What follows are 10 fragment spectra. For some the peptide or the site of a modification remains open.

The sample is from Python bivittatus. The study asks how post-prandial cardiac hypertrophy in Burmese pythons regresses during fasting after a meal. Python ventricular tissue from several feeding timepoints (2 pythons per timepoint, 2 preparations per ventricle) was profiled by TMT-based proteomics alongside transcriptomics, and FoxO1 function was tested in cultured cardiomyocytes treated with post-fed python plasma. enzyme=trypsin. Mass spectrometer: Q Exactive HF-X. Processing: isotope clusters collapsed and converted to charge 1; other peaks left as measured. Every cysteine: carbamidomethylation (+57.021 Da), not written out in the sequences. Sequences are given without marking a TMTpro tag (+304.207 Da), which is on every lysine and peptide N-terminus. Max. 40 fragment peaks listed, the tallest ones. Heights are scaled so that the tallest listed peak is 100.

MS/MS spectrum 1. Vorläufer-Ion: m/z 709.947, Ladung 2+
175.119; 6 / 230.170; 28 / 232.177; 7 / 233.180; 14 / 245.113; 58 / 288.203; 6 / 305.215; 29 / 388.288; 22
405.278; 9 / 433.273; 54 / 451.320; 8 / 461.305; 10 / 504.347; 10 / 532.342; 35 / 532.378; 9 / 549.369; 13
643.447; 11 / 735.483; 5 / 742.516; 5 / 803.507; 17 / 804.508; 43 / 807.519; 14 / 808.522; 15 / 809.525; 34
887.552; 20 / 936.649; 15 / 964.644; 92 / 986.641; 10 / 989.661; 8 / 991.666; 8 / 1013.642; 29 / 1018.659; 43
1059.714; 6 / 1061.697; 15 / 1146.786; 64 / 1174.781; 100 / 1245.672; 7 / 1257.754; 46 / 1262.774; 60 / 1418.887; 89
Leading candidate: QVKPLPE
Assignment confidence: favoured, 80%
Other contenders: other, outside chance, 20%
Neutral mass: 1417.879 Da
Peak assignments:
245.113,y2
305.215,cleaved tag
405.278,a1
433.273,b1
504.347,a2
532.342,b2
643.447,internal KPL
742.516,internal VKPL
887.552,y5
936.649,a3
964.644,b3
1061.697,b4
1146.786,a5
1174.781,b5
1418.887,prec

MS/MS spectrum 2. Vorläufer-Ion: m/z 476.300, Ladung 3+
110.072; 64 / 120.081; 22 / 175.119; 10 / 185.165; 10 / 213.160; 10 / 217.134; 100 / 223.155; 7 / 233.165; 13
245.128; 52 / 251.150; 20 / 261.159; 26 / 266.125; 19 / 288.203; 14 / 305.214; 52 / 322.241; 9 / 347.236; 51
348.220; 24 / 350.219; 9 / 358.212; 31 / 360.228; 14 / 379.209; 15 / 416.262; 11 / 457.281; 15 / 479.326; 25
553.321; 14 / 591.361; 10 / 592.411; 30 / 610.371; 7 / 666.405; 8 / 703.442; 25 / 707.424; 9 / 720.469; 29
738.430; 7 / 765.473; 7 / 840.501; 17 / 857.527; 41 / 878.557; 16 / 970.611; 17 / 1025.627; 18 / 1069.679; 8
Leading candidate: none found
Neutral mass: 1425.878 Da

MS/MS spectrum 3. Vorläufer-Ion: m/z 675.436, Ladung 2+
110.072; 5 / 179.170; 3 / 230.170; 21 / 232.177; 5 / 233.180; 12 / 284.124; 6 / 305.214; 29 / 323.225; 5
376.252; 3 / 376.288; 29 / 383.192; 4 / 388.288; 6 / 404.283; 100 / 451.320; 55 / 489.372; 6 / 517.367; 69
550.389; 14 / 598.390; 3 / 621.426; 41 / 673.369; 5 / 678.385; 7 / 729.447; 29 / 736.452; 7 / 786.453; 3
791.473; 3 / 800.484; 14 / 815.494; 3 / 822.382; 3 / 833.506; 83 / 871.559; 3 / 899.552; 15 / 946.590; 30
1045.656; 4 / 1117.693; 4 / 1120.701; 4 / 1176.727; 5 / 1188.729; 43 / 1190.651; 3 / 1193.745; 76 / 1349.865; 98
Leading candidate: VLPDAVK
Assignment confidence: secure, 98%
PTMs: only the fixed ones | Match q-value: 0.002 | Neutral mass: 1348.857 Da | Residues the ladder does not order: none
Peak assignments:
284.124,internal PDA
305.214,cleaved tag
376.288,a1
383.192,internal PDAV
404.283,b1
451.320,y1
489.372,a2
517.367,b2
550.389,y2
621.426,y3
729.447,b4
736.452,y4
800.484,b5
815.494,y5-18
833.506,y5
871.559,a6
899.552,b6
946.590,y6
1349.865,prec

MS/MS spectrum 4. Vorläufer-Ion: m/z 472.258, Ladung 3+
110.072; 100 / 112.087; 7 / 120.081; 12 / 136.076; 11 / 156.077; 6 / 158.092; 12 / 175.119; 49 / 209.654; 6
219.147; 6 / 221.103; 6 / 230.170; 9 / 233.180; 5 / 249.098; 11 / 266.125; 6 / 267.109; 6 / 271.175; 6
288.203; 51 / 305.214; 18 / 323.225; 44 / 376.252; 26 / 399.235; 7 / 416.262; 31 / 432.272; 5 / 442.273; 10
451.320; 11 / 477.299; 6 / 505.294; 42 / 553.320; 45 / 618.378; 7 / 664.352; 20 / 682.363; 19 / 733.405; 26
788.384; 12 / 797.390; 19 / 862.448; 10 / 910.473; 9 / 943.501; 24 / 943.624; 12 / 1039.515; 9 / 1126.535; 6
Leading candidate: AELDEHQLR
Assignment confidence: secure, 99%
PTMs: only the fixed ones | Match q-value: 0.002 | Neutral mass: 1413.752 Da | Residues the ladder does not order: none
Peak assignments:
110.072,immonium H
112.087,immonium R-17
158.092,y1-17
175.119,y1
249.098,internal EH-18
266.125,internal HQ
267.109,internal EH
271.175,y2-17
288.203,y2
305.214,cleaved tag
376.252,b1
399.235,y3-17
416.262,y3
477.299,a2
505.294,b2
553.320,y4
618.378,b3
664.352,y5-18
682.363,y5
733.405,b4
797.390,y6
862.448,b5
910.473,y7
1039.515,y8

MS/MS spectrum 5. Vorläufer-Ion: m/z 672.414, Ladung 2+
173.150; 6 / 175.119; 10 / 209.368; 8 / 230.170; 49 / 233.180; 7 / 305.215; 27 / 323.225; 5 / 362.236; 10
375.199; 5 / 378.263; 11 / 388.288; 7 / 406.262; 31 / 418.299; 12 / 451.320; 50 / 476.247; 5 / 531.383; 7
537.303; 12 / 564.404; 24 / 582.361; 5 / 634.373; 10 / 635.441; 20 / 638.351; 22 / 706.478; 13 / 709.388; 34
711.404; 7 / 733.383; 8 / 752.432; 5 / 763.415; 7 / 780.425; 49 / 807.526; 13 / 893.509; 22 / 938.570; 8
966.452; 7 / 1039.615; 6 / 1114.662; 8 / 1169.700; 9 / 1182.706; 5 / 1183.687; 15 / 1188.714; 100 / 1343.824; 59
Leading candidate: TMTAALK
Assignment confidence: probable, 95%
PTMs: only the fixed ones | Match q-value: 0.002 | Neutral mass: 1342.813 Da | Residues the ladder does not order: none
Peak assignments:
305.215,cleaved tag
378.263,a1
406.262,b1
451.320,y1
537.303,b2
564.404,y2
635.441,y3
638.351,b3
706.478,y4
709.388,b4
752.432,a5
780.425,b5
807.526,y5
893.509,b6
938.570,y6
1343.824,prec

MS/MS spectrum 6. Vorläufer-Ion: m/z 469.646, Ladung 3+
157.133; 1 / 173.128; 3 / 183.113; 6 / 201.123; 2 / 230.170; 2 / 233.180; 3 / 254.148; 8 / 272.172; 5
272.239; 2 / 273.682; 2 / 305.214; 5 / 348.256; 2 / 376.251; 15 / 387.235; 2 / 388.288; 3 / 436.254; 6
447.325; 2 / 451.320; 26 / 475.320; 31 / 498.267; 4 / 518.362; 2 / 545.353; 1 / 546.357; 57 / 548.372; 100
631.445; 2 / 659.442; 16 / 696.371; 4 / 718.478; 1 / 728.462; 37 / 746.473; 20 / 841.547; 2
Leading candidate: AVAISLPK
Assignment confidence: secure, 98%
PTMs: only the fixed ones | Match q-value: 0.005 | Neutral mass: 1405.916 Da | Residues the ladder does not order: none
Peak assignments:
173.128,internal IS-28
183.113,internal IS-18
201.123,internal IS
305.214,cleaved tag
348.256,a1
376.251,b1
447.325,a2
451.320,y1
475.320,b2
518.362,a3
546.357,b3
548.372,y2
631.445,a4
659.442,b4
718.478,a5
728.462,b5-18
746.473,b5
841.547,b6-18

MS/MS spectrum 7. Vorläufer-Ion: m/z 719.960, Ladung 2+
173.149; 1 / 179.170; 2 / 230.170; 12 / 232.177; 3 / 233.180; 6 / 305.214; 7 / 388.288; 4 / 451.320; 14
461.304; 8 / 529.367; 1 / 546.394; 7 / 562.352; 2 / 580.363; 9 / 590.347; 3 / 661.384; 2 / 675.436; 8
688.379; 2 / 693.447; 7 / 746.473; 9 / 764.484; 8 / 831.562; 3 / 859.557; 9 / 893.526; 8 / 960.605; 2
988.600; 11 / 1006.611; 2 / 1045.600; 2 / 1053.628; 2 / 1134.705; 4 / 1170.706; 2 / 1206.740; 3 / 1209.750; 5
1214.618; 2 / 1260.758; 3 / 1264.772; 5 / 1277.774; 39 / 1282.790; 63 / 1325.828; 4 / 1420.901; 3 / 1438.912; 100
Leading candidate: unidentified
Neutral mass: 1437.905 Da

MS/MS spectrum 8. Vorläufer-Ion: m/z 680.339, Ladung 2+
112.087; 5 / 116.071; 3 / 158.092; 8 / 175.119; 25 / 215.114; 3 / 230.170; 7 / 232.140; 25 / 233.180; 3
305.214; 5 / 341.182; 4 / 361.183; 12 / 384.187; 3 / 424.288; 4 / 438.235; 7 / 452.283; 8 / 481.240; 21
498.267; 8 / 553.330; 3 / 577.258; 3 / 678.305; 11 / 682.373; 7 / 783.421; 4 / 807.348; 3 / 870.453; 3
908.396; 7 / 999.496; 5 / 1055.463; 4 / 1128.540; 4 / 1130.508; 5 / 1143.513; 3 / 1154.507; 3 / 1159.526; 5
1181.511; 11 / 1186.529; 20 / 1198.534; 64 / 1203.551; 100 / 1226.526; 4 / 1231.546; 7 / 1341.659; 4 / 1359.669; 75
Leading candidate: FTETSEEGR
Assignment confidence: secure, 99%
PTMs: only the fixed ones | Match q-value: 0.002 | Neutral mass: 1358.663 Da | Residues the ladder does not order: none
Peak assignments:
112.087,immonium R-17
158.092,y1-17
175.119,y1
215.114,y2-17
232.140,y2
305.214,cleaved tag
361.183,y3
424.288,a1
452.283,b1
553.330,b2
577.258,y5
678.305,y6
682.373,b3
783.421,b4
807.348,y7
870.453,b5
908.396,y8
999.496,b6
1128.540,b7
1359.669,prec

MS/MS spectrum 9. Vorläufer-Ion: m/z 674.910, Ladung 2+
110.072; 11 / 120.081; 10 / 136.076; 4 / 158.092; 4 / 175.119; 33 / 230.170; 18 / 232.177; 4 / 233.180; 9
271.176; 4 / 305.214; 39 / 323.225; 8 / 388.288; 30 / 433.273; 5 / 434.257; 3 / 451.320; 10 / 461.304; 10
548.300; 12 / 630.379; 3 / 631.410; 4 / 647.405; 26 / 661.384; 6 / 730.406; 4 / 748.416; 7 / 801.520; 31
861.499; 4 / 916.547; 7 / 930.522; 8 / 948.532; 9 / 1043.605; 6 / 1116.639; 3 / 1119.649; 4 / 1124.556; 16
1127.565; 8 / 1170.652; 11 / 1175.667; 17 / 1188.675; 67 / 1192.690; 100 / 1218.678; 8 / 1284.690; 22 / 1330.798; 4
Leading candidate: QDLSLSLLR
Assignment confidence: secure, 98%
PTMs: only the fixed ones | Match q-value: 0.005 | Neutral mass: 1347.805 Da | Residues the ladder does not order: none
Peak assignments:
158.092,y1-17
175.119,y1
271.176,y2-17
305.214,cleaved tag
433.273,b1
548.300,b2
661.384,b3
730.406,b4-18
748.416,b4
801.520,y7
861.499,b5
916.547,y8
930.522,b6-18
948.532,b6
1043.605,b7-18

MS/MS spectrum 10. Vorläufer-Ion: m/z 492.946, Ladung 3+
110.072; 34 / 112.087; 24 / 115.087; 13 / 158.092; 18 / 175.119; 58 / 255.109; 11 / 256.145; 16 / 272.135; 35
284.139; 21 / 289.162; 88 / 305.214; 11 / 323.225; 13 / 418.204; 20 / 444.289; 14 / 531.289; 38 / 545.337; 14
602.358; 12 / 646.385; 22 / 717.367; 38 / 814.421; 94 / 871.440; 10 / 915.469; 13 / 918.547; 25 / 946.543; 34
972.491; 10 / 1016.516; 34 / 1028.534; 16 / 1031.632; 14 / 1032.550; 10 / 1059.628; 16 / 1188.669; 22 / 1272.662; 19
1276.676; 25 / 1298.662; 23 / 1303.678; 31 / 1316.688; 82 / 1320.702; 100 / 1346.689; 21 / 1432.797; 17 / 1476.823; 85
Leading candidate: RTTPWLENR
Assignment confidence: secure, 99%
PTMs: only the fixed ones | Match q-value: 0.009 | Neutral mass: 1475.816 Da | Residues the ladder does not order: none
Peak assignments:
112.087,immonium R-17
158.092,y1-17
175.119,y1
256.145,internal PW-28
272.135,y2-17
284.139,internal PW
289.162,y2
305.214,cleaved tag
418.204,y3
531.289,y4
545.337,b2-17
646.385,b3-17
717.367,y5
814.421,y6
915.469,y7
918.547,a5
946.543,b5
1016.516,y8
1031.632,a6
1059.628,b6
1188.669,b7
1476.823,prec